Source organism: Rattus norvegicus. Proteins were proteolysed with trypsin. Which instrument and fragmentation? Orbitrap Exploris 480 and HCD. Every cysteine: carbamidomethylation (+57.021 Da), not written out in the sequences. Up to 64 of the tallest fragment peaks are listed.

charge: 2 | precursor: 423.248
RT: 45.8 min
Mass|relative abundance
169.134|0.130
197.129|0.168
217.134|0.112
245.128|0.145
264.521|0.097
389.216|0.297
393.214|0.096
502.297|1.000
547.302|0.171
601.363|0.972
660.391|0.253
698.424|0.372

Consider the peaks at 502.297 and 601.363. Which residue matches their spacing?
For a gap of 99.066, the match is valine (V), with residue mass 99.068.

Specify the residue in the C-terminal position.
Arginine, written R.

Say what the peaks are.
169.134: PV-CO internal; 197.129: PV internal; 217.134: a2; 245.128: b2; 389.216: y3; 502.297: y4; 601.363: y5; 698.424: y6

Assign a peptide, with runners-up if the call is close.
* FPVIVDR	high

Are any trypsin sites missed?
Zero.

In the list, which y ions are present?
y3, y4, y5 and y6.